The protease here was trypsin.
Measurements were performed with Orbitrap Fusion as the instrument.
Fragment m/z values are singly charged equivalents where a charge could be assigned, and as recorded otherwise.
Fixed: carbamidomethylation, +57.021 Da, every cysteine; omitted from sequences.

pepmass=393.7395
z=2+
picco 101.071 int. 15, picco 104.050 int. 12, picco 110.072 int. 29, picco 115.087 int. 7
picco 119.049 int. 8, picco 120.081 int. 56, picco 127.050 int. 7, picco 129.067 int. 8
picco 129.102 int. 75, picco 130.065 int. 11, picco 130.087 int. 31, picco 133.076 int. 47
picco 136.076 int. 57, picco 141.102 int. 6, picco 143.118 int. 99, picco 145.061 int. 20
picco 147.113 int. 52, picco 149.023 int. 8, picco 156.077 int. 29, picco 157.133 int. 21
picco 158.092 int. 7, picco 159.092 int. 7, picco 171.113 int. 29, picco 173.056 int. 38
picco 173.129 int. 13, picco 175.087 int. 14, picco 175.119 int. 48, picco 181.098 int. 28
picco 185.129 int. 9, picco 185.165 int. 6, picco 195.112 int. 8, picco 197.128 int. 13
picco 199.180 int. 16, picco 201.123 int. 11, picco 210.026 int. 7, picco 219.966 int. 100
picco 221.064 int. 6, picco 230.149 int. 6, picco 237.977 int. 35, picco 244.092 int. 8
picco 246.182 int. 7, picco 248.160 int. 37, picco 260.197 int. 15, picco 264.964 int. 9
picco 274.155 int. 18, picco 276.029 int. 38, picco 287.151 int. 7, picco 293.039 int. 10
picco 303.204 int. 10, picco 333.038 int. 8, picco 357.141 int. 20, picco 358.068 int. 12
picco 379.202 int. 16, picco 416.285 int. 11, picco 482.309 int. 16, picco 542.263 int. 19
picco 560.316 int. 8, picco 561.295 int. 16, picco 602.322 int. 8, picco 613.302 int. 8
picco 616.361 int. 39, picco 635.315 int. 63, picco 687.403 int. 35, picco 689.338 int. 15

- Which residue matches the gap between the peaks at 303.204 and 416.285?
  That is a gap of 113.081, so it matches leucine or isoleucine (L/I) (residue mass 113.084).

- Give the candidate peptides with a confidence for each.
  {"VAAELGVK": 0.99}

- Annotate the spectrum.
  [(129.102, "y1-H2O"), (130.087, "y1-NH3"), (143.118, "a2"), (147.113, "y1"), (171.113, "b2"), (246.182, "y2"), (303.204, "y3"), (416.285, "y4"), (616.361, "y6"), (687.403, "y7")]

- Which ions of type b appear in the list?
  b2.

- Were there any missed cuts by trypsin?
  No site was missed.

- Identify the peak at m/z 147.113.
  The ion y1 gives the peak at m/z 147.113; it corresponds to the last residue (K), charge 1+.